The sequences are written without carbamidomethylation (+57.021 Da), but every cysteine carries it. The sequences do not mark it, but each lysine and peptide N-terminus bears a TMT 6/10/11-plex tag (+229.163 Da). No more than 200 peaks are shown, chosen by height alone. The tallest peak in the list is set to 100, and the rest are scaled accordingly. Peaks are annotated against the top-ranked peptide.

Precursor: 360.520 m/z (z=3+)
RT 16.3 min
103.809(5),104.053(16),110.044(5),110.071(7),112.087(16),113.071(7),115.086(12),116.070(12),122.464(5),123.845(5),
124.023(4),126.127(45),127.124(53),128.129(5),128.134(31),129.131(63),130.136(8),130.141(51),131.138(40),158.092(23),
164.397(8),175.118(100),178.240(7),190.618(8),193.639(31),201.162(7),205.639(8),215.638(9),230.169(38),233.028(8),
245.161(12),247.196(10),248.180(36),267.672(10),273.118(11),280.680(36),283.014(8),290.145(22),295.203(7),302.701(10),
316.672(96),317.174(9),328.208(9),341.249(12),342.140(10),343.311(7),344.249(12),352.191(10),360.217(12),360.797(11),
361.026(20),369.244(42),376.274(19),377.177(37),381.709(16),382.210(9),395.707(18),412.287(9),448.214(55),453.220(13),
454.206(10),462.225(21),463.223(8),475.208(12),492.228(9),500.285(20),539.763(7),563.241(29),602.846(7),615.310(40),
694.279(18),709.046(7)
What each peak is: y1 +R = 175.118 | y2 +D = 290.145 | y3 +S = 377.177 | y4 +A = 448.214 | y5 +D = 563.241 | y6 +M = 694.279 | b1++ +R = 193.639 | b3++ +MD = 316.672 | b4++ +A = 352.191 | b5++ +S = 395.707 | b6++ +D = 453.220 | y1-NH3 = 158.092 | y2-NH3 = 273.118 | b2-NH3 = 500.285 | b3-NH3 = 615.310 | imm M = 104.053 | imm R-NH3 = 112.087 | intact tag = 230.169 | reporter ion = 126.127 | reporter ion = 127.124 | reporter ion = 128.129 | reporter ion = 128.134 | reporter ion = 129.131 | reporter ion = 130.136 | reporter ion = 130.141 | reporter ion = 131.138 | b3++ iso1 = 317.174
Match: RMDASDR (0.99)
Molecular formula: C39[13C]4H75N14[15N]O15S | Intensity explained: 64% | Bond coverage: 6 of 6 | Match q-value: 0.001 | Order not shown by the fragments: none

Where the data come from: Sample from Felis catus. Sample details: material: kidney cortex. Protease used: trypsin. Data acquired on Orbitrap Fusion Lumos.